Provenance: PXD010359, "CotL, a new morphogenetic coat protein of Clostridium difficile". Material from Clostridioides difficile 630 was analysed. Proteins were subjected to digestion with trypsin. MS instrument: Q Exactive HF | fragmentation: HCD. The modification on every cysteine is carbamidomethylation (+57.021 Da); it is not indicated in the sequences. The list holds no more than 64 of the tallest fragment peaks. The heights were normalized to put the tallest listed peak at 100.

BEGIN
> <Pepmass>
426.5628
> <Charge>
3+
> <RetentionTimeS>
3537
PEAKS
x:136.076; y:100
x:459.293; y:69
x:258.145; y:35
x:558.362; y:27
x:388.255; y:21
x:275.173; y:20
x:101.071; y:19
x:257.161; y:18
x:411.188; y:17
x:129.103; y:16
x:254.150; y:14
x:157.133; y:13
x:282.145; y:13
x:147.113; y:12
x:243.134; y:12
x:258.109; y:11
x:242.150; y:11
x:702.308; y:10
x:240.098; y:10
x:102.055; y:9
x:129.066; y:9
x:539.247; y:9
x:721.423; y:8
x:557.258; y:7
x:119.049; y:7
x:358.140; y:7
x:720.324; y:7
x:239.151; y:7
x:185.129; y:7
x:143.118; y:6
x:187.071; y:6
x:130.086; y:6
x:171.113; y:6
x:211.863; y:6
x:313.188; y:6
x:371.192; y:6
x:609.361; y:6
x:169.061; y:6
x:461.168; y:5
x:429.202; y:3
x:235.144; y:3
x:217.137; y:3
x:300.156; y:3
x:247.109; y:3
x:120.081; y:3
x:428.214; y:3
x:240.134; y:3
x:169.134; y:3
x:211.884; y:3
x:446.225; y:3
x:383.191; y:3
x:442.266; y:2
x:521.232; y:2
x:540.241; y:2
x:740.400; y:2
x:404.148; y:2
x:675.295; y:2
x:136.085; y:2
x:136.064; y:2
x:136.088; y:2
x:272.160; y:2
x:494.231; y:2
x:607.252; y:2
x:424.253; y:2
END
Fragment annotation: immonium Q at 101.071; a1 at 102.055; y1-H2O at 129.103; y1-NH3 at 130.086; immonium Y at 136.076; internal-GL-CO at 143.118; y1 at 147.113; internal-AL-CO at 157.133; b2-H2O at 169.061; internal-GL at 171.113; internal-AL at 185.129; b2 at 187.071; internal-EQ-H2O at 240.098; internal-LQ at 242.150; internal-LE at 243.134; y2-H2O at 257.161; internal-EQ at 258.109; y2-NH3 at 258.145; a3 at 272.160; y2 at 275.173; b3-H2O at 282.145; b3 at 300.156; internal-ALQ at 313.188; internal-LEQ at 371.192; y3 at 388.255; b4-H2O at 411.188; internal-GLEQ at 428.214; b4 at 429.202; y4-NH3 at 442.266; y4 at 459.293; b5-H2O at 539.247; b5 at 557.258; y5 at 558.362; b6-H2O at 702.308; b6 at 720.324; y6 at 721.423
Ranking:
1. EGLEQYVALQK - firm, 99%
Formula: C57H92N14O19 | Precursor mass error: +0.2 ppm | Matched intensity: 83% | Protein: Aminotransferase (aspB, Q18BK6) | Residues: 388-398 | Organism: Clostridioides difficile